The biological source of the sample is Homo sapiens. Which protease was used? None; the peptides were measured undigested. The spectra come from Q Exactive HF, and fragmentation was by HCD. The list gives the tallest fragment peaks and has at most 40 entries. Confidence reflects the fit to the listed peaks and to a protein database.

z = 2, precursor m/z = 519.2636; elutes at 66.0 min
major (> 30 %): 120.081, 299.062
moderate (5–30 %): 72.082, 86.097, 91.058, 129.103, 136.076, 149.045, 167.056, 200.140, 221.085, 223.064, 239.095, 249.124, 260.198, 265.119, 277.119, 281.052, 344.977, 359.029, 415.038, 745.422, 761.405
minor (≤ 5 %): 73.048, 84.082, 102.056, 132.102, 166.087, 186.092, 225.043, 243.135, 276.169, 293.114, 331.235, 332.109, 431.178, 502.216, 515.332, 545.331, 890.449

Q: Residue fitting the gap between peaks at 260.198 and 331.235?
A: The observed gap, 71.037, agrees with the residue mass of alanine (A), 71.037.

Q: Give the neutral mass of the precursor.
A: M = (m/z − 1.00728) × 2 = 1036.513 Da.

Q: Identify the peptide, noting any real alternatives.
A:
1) FESEDVAKI, 0.99

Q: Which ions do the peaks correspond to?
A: [(132.102, "y_1"), (260.198, "y_2"), (331.235, "y_3"), (545.331, "y_5"), (761.405, "y_7"), (890.449, "y_8"), (277.119, "b_2"), (249.124, "a_2"), (332.109, "internal-SED"), (431.178, "internal-SEDV"), (72.082, "Imm-V"), (84.082, "Imm-K-NH3"), (86.097, "Imm-L/I"), (102.056, "Imm-E"), (120.081, "Imm-F")]

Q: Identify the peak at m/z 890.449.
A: m/z 890.449 represents y_8, namely the last 8 residues (ESEDVAKI), charge 1+.

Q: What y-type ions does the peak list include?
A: y1, y2, y3, y5, y7 and y8.

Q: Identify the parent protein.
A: MKI67 FHA domain-interacting nucleolar phosphoprotein (NIFK, Q9BYG3), residues 93 to 101.

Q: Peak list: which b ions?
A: b2.